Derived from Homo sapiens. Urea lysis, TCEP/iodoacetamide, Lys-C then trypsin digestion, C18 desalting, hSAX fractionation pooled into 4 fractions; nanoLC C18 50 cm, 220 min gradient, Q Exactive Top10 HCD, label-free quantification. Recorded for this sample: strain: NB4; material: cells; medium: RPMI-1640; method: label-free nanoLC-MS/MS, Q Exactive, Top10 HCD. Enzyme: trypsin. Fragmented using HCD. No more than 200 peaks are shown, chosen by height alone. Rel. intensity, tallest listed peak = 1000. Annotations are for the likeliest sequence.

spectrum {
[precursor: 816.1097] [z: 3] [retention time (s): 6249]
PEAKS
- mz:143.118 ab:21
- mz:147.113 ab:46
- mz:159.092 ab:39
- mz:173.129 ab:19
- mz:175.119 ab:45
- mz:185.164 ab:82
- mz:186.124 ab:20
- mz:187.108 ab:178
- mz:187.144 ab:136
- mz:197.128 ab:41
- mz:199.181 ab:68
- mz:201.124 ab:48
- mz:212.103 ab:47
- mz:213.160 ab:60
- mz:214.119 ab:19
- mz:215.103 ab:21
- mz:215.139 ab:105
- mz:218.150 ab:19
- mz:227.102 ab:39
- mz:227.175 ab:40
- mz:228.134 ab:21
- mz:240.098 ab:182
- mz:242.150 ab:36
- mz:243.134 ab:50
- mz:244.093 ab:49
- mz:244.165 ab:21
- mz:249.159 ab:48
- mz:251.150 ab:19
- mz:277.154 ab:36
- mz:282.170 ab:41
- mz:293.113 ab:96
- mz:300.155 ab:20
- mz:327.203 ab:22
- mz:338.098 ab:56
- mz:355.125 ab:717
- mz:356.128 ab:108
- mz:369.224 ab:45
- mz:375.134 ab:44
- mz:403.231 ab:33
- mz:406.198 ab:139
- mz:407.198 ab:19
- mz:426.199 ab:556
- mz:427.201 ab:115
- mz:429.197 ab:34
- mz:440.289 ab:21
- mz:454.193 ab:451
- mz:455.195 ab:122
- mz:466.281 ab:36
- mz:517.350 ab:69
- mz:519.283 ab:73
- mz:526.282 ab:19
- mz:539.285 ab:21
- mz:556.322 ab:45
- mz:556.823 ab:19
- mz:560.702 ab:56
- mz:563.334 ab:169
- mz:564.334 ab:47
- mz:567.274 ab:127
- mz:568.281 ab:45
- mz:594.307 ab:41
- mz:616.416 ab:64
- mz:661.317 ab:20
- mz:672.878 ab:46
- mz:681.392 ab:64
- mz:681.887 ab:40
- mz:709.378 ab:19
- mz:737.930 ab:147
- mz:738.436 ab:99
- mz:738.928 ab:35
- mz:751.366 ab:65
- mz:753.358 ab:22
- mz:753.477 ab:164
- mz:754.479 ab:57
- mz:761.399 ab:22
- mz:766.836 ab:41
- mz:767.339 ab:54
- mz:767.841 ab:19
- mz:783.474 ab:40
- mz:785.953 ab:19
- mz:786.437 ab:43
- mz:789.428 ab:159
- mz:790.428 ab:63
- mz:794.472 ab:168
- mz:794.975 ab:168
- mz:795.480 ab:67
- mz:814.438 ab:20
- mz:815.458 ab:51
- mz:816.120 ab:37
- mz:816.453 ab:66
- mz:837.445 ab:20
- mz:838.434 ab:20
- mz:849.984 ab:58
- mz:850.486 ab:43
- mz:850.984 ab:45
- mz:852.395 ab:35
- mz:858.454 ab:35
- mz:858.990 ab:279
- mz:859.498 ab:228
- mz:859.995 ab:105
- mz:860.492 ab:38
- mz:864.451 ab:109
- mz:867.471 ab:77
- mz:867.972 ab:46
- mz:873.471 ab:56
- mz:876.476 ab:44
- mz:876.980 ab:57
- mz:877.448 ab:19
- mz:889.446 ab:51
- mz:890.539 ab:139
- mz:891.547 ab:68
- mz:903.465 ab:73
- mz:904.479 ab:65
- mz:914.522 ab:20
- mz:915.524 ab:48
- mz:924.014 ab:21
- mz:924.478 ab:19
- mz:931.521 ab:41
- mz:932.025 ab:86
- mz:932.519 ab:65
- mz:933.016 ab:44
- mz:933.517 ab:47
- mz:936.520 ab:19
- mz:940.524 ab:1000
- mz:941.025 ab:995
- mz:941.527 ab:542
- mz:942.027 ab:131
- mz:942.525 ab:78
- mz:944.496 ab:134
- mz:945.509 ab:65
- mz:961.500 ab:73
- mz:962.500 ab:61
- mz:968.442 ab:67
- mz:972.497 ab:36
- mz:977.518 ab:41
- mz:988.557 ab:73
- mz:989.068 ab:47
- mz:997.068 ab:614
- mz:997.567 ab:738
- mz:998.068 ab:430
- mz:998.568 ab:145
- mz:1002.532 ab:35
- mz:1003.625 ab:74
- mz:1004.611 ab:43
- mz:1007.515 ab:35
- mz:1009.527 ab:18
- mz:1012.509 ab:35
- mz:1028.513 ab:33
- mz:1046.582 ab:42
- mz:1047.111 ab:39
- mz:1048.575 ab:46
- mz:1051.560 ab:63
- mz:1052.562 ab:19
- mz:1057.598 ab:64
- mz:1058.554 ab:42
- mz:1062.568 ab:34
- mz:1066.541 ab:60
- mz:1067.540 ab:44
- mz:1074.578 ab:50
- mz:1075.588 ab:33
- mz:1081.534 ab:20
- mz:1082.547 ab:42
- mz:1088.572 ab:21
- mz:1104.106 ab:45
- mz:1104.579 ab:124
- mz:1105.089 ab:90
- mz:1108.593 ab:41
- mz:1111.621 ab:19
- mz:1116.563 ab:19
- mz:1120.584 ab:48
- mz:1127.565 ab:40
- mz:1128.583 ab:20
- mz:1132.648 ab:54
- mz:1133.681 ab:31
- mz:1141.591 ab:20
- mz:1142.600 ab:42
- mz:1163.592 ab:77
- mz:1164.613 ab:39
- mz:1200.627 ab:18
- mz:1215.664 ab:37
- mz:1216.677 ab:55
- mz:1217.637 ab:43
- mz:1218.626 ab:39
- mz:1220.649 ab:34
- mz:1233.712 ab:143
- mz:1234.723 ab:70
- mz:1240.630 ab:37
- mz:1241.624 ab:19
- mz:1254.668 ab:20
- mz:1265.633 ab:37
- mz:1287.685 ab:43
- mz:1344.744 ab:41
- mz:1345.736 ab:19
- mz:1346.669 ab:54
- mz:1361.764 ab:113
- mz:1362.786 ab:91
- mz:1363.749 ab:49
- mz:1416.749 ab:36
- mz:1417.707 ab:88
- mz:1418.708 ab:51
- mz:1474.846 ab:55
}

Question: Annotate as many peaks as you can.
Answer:
m/z 147.113: y1
m/z 517.350: y4
m/z 616.416: y5
m/z 753.477: y6
m/z 890.539: y7
m/z 1003.625: y8
m/z 1132.648: y9
m/z 1233.712: y10
m/z 1361.764: y11
m/z 681.392: y11++
m/z 1474.846: y12
m/z 737.930: y12++
m/z 794.472: y13++
m/z 858.990: y14++
m/z 940.524: y15++
m/z 997.068: y16++
m/z 1046.582: y17++
m/z 1104.106: y18++
m/z 240.098: b2
m/z 355.125: b3
m/z 454.193: b4
m/z 567.274: b5
m/z 1216.677: y10-NH3
m/z 1344.744: y11-NH3
m/z 672.878: y11-NH3++
m/z 785.953: y13-NH3++
m/z 849.984: y14-H2O++
m/z 931.521: y15-H2O++
m/z 932.025: y15-NH3++
m/z 988.557: y16-NH3++
m/z 338.098: b3-NH3
m/z 838.434: b14-H2O++
m/z 1141.591: b19-H2O++
m/z 212.103: a2
m/z 426.199: a4
m/z 539.285: a5
m/z 185.164: internal VI-CO
m/z 187.108: internal DV-CO
m/z 187.144: internal TL-CO
m/z 197.128: internal TL-H2O
m/z 199.181: internal LI-CO
m/z 213.160: internal VI
m/z 215.103: internal DV
m/z 215.139: internal TL
m/z 227.175: internal LI
m/z 242.150: internal IQ
m/z 243.134: internal EL
m/z 244.093: internal QD
m/z 249.159: internal IY-CO
m/z 251.150: internal LH
m/z 277.154: internal IY
m/z 293.113: internal YE
m/z 406.198: internal IYE
m/z 519.283: internal IYEL
m/z 356.128: b3 isotope
m/z 407.198: internal IYE isotope
m/z 427.201: a4 isotope
m/z 455.195: b4 isotope
m/z 568.281: b5 isotope
m/z 738.436: y12++ isotope
m/z 754.479: y6 isotope
m/z 794.975: y13++ isotope
m/z 795.480: y13++ 2nd isotope
m/z 850.486: y14-H2O++ isotope
m/z 850.984: y14-H2O++ 2nd isotope
m/z 859.498: y14++ isotope
m/z 859.995: y14++ 2nd isotope
m/z 860.492: y14++ 3rd isotope
m/z 891.547: y7 isotope
m/z 932.519: y15-NH3++ isotope
m/z 933.016: y15-NH3++ 2nd isotope
m/z 933.517: y15-NH3++ 3rd isotope
m/z 941.025: y15++ isotope
m/z 941.527: y15++ 2nd isotope
m/z 942.027: y15++ 3rd isotope
m/z 997.567: y16++ isotope
m/z 998.068: y16++ 2nd isotope
m/z 998.568: y16++ 3rd isotope
m/z 1234.723: y10 isotope
m/z 1345.736: y11-NH3 isotope

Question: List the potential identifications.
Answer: (-17.03)-QQDVIYELIQTELHHVRTLK (confidence 99%)

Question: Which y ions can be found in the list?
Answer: y1, y4, y5, y6, y7, y8, y9, y10, y11, y12, y13, y14, y15, y16, y17 and y18.

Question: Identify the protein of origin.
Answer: Rho guanine nucleotide exchange factor 2 (ARHGEF2, Q92974), residues 236 to 255.